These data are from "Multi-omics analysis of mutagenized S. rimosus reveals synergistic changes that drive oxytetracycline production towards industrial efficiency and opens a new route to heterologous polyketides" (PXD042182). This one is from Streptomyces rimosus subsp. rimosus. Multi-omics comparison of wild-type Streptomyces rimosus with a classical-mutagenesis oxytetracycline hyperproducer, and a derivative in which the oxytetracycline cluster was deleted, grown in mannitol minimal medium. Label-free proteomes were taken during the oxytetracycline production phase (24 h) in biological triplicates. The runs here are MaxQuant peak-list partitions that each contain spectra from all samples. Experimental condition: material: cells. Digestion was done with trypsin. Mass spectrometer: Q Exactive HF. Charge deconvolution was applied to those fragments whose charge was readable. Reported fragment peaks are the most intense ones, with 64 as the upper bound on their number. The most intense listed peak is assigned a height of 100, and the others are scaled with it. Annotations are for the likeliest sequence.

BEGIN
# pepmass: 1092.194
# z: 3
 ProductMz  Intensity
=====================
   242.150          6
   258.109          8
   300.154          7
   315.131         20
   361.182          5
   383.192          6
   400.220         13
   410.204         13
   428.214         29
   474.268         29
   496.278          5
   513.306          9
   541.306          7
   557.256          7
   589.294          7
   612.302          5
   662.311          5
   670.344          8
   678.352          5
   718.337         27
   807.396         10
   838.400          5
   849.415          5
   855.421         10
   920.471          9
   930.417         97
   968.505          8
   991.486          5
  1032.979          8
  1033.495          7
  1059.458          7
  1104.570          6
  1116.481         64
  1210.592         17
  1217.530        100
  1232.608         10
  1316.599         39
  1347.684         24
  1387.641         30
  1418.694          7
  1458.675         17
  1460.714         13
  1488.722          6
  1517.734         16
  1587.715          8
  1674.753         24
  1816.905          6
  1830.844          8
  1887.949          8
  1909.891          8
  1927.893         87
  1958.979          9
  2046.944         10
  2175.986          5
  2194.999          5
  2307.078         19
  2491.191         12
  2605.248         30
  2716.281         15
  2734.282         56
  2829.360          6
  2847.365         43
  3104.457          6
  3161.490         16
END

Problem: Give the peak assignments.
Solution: y11+ (1217.530); y8+ (930.417); y19+ (1927.893); y10+ (1116.481); y26+ (2734.282); y27+ (2847.365); y12+ (1316.599); y13+ (1387.641); y25+ (2605.248); y4+ (474.268); b5+ (428.214); y6+ (718.337); b13+ (1347.684); y16+ (1674.753); int. ENA (315.131); y22+ (2307.078); y23++ (1210.592); y14+ (1458.675); y31+ (3161.490); y26-H2O+ (2716.281); a5+ (400.220); b5-H2O+ (410.204); y24+ (2491.191); b9+ (855.421); y20-H2O+ (2046.944); b20+ (1958.979); y20++ (1032.979); y15+ (1587.715); y18+ (1830.844); b7+ (670.344); b10+ (968.505); int. AGE (258.109); b19+ (1887.949); y19-H2O+ (1909.891); int. GEI (300.154); y5+ (589.294); y9+ (1059.458); b18+ (1816.905); y28++ (1488.722); y30+ (3104.457); y27-H2O+ (2829.360); b3+ (242.150); y3+ (361.182); b9-NH3+ (838.400); y21-H2O+ (2175.986)

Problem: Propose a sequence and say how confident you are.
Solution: IGAGEIENALLEHPGVSEAAVTGEPDEDLGER
P(correct): 0.99
Next best: none found

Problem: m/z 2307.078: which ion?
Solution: m/z 2307.078 is y22+: the last 22 residues (LEHPGVSEAAVTGEPDEDLGER), charge 1+.

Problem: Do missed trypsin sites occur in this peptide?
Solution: It has none.

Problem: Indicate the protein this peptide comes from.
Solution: Long-chain-fatty-acid--CoA ligase (lcfB7, A0ABY3ZCG6), residues 393 to 424.